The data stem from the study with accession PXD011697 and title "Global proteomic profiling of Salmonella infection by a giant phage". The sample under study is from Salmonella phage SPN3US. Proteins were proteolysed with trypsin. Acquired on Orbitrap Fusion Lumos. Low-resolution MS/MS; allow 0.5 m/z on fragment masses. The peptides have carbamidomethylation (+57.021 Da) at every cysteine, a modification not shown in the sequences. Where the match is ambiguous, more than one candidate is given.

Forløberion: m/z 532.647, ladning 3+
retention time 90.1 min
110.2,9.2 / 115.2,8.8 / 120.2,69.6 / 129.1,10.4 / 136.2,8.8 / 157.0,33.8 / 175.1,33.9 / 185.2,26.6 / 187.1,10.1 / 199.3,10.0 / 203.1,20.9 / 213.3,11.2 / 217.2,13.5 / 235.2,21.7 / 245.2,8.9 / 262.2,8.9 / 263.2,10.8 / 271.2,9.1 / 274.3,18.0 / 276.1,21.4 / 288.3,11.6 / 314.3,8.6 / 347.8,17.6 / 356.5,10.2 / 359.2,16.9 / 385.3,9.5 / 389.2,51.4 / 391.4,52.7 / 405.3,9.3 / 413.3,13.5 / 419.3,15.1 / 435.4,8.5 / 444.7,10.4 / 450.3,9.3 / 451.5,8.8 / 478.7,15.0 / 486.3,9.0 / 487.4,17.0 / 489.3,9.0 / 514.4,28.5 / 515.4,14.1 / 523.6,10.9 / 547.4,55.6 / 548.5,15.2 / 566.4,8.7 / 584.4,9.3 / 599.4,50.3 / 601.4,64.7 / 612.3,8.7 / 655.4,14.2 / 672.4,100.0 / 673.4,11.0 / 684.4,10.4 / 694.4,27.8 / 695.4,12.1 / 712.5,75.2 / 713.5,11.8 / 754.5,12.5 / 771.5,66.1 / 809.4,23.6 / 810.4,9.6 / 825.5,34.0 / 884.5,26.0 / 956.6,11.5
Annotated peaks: 175.1: y1 | 288.3: y2 | 359.2: y3 | 487.4: y4 | 601.4: y5 | 672.4: y6 | 771.5: y7 | 884.5: y8 | 276.1: b2 | 389.2: b3 | 486.3: b4 | 599.4: b5 | 712.5: b6 | 825.5: b7 | 413.3: b7++ | 271.2: y2-NH3 | 584.4: y5-NH3 | 754.5: y7-NH3 | 694.4: b6-H2O | 489.3: b9-H2O++ | 120.2: a1 | 684.4: a6 | 655.4: y6-NH3 or b12++ | 673.4: y6 M+1 | 713.5: b6 M+1
Putative IDs: {"M[Oxidation]QLPLILVANQALR": "99%"}
Bonds covered: 12 of 13 | Order taken from the database: M1-Q2